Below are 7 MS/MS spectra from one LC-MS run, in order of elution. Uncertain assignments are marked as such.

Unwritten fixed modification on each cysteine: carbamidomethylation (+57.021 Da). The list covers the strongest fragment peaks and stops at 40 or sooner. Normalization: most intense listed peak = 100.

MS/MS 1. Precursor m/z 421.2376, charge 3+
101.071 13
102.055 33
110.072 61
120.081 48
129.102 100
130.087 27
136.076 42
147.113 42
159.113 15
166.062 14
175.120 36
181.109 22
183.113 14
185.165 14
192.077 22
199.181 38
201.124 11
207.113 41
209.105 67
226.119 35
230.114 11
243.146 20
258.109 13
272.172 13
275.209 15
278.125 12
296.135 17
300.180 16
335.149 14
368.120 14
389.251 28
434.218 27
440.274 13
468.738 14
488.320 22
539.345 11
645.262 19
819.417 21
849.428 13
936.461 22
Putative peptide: LIVSGSDDKTVK
Est. probability: 80%
Other contenders: anything else [20%]
Precursor neutral mass: 1260.691 Da
What each peak is:
129.102	y1-H2O
130.087	y1-NH3
147.113	y1
199.181	a2
468.738	y9++
849.428	y8
936.461	y9

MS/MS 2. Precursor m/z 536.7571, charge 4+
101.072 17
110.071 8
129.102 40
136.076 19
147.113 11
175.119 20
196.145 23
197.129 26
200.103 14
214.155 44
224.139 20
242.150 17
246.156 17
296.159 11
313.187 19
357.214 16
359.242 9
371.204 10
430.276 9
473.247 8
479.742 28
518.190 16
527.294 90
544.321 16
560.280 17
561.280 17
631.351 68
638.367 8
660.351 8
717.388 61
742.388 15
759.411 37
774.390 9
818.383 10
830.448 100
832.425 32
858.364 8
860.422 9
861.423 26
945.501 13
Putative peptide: MREIVHM(+15.99)QAGQCGNQIGAK
Est. probability: 35%
Other contenders: M(+15.99)REIVHMQAGQCGNQIGAK [25%]; anything else [40%]
Precursor neutral mass: 2142.999 Da
What each peak is (first sequence):
101.072	Q immonium
110.071	H immonium
129.102	y1-H2O
147.113	y1
Probably mixed in: QLAQSNAIAR/2 at m/z 536.30, with y1 175.119, b2 242.150, y2 246.156, b3 313.187, y3 359.242, y4 430.276, y5 544.321, y6 631.351, y7 759.411, y8 830.448

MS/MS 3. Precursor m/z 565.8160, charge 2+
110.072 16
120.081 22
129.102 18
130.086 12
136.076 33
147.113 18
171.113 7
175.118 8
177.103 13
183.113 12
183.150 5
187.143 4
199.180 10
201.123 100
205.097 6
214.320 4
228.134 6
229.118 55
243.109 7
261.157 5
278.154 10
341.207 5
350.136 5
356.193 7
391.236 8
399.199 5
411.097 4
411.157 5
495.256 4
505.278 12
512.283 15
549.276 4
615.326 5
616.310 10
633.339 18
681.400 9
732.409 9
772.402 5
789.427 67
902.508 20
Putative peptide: DLIGVQNLMK
Est. probability: 99%
Cleavages seen: 8 of 9 | Precursor neutral mass: 1129.617 Da
What each peak is:
129.102	y1-H2O
130.086	y1-NH3
147.113	y1
171.113	int(IG)
201.123	a2
228.134	int(VQ)
229.118	b2
243.109	int(QN)
278.154	y2
356.193	int(QNL)
391.236	y3
399.199	int(GVQN)
505.278	y4
616.310	y5-NH3
633.339	y5
732.409	y6
772.402	y7-NH3
789.427	y7
902.508	y8

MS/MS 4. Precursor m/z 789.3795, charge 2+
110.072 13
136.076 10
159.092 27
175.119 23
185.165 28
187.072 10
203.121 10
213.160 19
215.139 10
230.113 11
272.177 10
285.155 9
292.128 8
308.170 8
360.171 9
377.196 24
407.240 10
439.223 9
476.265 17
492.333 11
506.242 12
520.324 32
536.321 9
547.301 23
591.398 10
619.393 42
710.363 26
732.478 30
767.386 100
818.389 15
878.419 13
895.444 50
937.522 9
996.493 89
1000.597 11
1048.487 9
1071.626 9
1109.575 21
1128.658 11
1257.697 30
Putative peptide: MVWIETPTNPMMK
Est. probability: 60%
Other contenders: anything else [40%]
Precursor neutral mass: 1576.744 Da
What each peak is:
159.092	W immonium
203.121	a2
506.242	y4
818.389	y7
1048.487	y9

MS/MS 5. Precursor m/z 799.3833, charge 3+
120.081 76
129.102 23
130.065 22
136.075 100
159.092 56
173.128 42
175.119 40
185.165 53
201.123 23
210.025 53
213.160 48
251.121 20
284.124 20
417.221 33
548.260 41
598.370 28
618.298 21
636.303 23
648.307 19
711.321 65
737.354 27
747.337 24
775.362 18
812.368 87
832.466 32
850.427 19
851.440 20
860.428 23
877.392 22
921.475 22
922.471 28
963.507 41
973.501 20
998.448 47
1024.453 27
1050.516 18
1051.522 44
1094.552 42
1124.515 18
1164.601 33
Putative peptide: VLYPEKEGAYTFWTYMGNAR
Est. probability: 90%
Cleavages seen: 7 of 19 | From protein: DNA-(apurinic or apyrimidinic site) endonuclease (DPMN_041028, A0A9D4HVQ8) | Precursor neutral mass: 2395.128 Da
What each peak is:
120.081	F immonium
136.075	Y immonium
159.092	W immonium
175.119	y1
185.165	a2
213.160	b2
417.221	y4
548.260	y5
711.321	y6
812.368	y7
998.448	y8

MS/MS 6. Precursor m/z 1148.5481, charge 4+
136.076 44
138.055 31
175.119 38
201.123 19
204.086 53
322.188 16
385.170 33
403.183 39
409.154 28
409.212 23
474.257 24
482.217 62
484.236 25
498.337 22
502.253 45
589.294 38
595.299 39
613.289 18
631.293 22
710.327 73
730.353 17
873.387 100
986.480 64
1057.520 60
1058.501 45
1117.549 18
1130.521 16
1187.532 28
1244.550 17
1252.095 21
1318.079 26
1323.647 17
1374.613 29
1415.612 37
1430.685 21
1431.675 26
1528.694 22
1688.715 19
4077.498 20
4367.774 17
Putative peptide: VSDTVVEPYNATLSIHQLVENTDETFCIDNEALYDICFR
Est. probability: 90%
Cleavages seen: 15 of 38 | From protein: Tubulin beta chain (DPMN_082856, A0A9D3Y8V0) | Precursor neutral mass: 4590.163 Da
What each peak is:
136.076	Y immonium
175.119	y1
201.123	int(TV)
322.188	y2
385.170	b4-H2O
403.183	b4
409.154	int(TFC)
474.257	a5
482.217	y3
484.236	b5-H2O
502.253	b5
595.299	y4
710.327	y5
730.353	b7
873.387	y6
986.480	y7
1057.520	y8
1415.612	y11
1430.685	y36+++
1528.694	y12
1688.715	y13

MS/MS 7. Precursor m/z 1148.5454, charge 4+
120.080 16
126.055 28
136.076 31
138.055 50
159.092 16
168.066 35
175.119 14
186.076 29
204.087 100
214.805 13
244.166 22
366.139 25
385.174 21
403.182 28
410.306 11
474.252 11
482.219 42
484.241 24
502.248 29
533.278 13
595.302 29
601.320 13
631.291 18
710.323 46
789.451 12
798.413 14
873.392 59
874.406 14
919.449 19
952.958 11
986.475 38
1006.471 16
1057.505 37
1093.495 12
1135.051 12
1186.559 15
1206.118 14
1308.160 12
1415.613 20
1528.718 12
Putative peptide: VSDTVVEPYNATLSIHQLVENTDETFCIDNEALYDICFR
Est. probability: 90%
Cleavages seen: 14 of 38 | From protein: Tubulin beta chain (DPMN_082856, A0A9D3Y8V0) | Precursor neutral mass: 4590.152 Da
What each peak is:
120.080	F immonium
136.076	Y immonium
175.119	y1
385.174	b4-H2O
403.182	b4
482.219	y3
484.241	b5-H2O
502.248	b5
595.302	y4
601.320	b6
710.323	y5
873.392	y6
919.449	b17-NH3++
986.475	y7
1057.505	y8
1186.559	y9
1206.118	b22++
1415.613	y11
1528.718	y12

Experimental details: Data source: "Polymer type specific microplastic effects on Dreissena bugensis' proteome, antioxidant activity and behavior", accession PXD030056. Organism(s): Dreissena rostriformis bugensis. Proteins were cut into peptides with trypsin. Acquisition instrument: Q Exactive HF-X.